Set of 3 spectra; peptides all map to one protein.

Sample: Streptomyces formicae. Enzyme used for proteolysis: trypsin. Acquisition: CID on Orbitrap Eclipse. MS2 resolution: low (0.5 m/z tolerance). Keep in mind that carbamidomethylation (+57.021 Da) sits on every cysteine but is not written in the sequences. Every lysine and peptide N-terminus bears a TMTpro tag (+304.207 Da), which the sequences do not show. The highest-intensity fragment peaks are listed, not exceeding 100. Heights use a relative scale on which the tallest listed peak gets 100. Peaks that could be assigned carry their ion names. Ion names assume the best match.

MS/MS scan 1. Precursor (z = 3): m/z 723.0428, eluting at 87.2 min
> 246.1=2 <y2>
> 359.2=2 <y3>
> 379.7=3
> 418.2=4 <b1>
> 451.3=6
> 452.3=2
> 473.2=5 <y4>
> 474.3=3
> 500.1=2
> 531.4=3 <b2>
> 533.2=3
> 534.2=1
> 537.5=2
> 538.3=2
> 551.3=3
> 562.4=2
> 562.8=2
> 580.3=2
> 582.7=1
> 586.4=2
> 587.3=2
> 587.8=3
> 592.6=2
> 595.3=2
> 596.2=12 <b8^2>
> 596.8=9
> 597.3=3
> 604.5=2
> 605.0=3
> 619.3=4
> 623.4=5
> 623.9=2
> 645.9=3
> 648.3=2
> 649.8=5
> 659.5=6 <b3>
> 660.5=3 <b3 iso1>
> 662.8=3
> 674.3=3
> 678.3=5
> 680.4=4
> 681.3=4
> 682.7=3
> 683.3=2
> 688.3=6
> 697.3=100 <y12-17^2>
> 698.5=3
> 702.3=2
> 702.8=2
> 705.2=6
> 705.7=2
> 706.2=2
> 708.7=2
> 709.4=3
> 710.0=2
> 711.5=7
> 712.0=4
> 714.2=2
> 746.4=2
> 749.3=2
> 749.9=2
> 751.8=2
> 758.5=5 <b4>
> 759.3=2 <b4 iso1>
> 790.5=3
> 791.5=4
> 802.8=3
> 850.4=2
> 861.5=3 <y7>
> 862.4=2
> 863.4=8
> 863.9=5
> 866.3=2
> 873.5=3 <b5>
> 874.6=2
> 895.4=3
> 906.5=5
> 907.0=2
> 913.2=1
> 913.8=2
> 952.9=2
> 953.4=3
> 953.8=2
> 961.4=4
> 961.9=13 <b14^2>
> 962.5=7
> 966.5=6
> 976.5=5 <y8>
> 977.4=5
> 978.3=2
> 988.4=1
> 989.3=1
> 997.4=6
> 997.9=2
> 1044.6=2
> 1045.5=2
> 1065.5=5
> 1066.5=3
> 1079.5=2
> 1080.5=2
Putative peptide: ILQVDGNFDDCLNLAR (confidence 99%)

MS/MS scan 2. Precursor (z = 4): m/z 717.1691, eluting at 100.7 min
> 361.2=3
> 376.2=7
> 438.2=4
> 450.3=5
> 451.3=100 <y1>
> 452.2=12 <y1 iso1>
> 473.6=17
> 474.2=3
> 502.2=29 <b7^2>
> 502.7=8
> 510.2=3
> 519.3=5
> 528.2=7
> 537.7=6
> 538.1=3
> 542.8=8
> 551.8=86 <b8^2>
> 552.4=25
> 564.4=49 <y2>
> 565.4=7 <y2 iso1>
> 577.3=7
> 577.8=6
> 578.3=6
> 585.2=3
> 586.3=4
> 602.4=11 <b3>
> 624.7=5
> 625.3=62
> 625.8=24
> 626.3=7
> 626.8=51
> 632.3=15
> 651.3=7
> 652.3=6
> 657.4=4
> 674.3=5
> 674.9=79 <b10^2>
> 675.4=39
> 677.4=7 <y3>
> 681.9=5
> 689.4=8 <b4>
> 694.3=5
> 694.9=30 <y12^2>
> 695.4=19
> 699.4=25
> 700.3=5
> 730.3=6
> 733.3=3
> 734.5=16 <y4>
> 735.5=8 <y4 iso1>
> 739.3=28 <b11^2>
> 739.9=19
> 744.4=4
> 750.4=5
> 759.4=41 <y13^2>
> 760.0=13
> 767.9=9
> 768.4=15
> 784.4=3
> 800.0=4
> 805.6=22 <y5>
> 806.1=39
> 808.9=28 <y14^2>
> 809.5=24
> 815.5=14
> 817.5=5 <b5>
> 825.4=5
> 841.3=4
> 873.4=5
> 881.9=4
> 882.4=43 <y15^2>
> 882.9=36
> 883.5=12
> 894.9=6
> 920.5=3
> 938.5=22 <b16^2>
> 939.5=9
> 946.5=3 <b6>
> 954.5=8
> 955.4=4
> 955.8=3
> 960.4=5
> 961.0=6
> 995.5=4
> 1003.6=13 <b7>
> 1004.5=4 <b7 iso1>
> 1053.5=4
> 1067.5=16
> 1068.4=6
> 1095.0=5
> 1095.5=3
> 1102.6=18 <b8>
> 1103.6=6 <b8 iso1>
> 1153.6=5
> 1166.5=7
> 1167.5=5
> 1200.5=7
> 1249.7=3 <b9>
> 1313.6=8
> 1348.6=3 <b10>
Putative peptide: LLASQEGVFVEPASAASVAGLLK (confidence 99%)

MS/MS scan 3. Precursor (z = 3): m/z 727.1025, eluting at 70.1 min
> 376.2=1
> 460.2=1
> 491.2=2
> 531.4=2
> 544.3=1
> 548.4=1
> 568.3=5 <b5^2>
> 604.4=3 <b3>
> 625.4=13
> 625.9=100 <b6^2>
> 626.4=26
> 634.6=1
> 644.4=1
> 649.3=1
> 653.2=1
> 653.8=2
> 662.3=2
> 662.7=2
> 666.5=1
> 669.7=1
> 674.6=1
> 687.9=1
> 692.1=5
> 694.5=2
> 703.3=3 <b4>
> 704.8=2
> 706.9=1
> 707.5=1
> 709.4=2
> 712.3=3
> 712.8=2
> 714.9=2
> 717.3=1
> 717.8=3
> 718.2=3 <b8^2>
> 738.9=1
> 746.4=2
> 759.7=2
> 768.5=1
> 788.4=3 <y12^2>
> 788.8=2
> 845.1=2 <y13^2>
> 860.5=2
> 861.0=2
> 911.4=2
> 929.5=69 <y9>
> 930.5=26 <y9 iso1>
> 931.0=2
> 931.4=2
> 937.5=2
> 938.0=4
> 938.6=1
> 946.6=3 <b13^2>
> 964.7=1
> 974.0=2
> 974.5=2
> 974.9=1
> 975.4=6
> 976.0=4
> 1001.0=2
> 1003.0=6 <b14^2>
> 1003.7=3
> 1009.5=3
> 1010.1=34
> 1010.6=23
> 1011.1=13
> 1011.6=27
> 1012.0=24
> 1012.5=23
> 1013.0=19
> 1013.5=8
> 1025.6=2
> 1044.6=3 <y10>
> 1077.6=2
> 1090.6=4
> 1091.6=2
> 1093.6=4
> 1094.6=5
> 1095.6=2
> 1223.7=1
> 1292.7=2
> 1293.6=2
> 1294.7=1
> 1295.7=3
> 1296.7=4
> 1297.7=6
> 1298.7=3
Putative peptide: GEIVKDPSTIATAIR (confidence 99%)

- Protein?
  Threonine synthase (KY5_5473, A0A291QFK9).

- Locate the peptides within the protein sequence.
  ILQVDGNFDDCLNLAR (128-143), GEIVKDPSTIATAIR (229-243), LLASQEGVFVEPASAASVAGLLK (278-300).

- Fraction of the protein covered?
  They account for 54 of the protein's 352 residues (15%).